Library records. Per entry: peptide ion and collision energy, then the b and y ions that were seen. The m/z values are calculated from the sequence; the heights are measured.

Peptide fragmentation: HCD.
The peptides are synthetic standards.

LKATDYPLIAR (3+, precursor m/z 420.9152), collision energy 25
[175.119,119](y1) [180.124,23](y3^2) [242.186,53](b2) [246.156,193](y2)
[265.153,31](b5^2) [285.192,908](y5^2) [313.223,12](b3) [346.684,48](b6^2)
[359.240,1000](y3) [366.724,25](y6^2) [395.211,102](b7^2) [414.271,12](b4)
[451.753,6](b8^2) [472.324,796](y4) [529.298,327](b5) [569.377,885](y5)
[574.327,29](y10^2) [692.361,595](b6) [732.440,16](y6) [789.414,19](b7)
[847.467,19](y7) [902.498,61](b8) [948.515,4](y8)

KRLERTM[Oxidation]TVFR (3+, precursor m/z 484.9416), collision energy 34
[175.119,1000](y1) [261.655,24](y4^2) [285.203,141](b2) [322.187,245](y2)
[335.173,31](y5^2) [342.219,545](b5^2) [385.697,50](y6^2) [392.743,55](b6^2)
[398.287,27](b3) [421.256,712](y3) [466.261,95](b7^2) [516.785,96](b8^2)
[522.303,591](y4) [527.330,161](b4) [528.269,63](y8^2) [566.319,364](b9^2)
[584.811,558](y9^2) [639.853,429](b10^2) [669.339,62](y5) [770.387,79](y6)

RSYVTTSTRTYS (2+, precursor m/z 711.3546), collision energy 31
[244.140,107](b2) [269.113,272](y2) [370.161,37](y3) [407.204,83](b3)
[506.272,282](b4) [526.262,54](y4) [526.778,957](b9^2) [577.302,410](b10^2)
[607.320,247](b5) [627.310,128](y5) [658.833,1000](b11^2) [708.367,260](b6)
[714.342,174](y6) [795.400,302](b7) [815.389,242](y7) [896.447,214](b8)
[916.437,446](y8) [1015.505,231](y9) [1178.569,396](y10) [1265.601,741](y11)

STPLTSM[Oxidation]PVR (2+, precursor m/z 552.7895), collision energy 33
[175.119,47](y1) [189.087,102](b2) [274.187,4](y2) [286.140,9](b3)
[303.157,3](y5^2) [353.681,9](y6^2) [371.240,99](y3) [399.224,18](b4)
[410.223,17](y7^2) [458.750,1000](y8^2) [500.271,8](b5) [509.273,15](y9^2)
[518.276,38](y4) [587.304,4](b6) [605.308,157](y5) [706.355,564](y6)
[819.439,161](y7) [831.392,6](b8) [916.492,187](y8) [930.460,2](b9)

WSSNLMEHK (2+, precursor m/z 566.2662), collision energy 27
[147.113,146](y1) [274.119,245](b2) [284.172,220](y2) [413.214,103](y3)
[429.711,131](y7^2) [473.227,82](y8^2) [475.194,33](b4) [544.255,282](y4)
[588.278,39](b5) [657.339,111](y5) [771.382,169](y6) [858.414,1000](y7)
[945.446,938](y8) [985.420,93](b8)

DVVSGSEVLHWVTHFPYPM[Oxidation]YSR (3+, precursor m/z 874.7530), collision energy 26
[175.119,74](y1) [215.103,823](b2) [314.171,315](b3) [401.203,100](b4)
[458.225,24](b5) [465.213,81](y7^2) [538.747,100](y8^2) [607.277,99](y9^2)
[657.800,87](y10^2) [669.302,84](y5) [707.335,56](y11^2) [773.368,56](b8)
[773.886,318](b14^2) [800.374,146](y12^2) [832.366,34](y6) [847.420,678](b15^2)
[868.904,122](y13^2) [886.452,35](b9) [925.446,155](y14^2) [929.419,804](y7)
[974.980,126](y15^2) [977.478,67](b17^2) [1023.511,48](b10) [1039.501,92](y16^2)
[1076.487,116](y8) [1083.017,155](y17^2) [1111.528,418](y18^2) [1155.044,1000](y19^2)
[1204.578,310](y20^2) [1409.706,30](b13)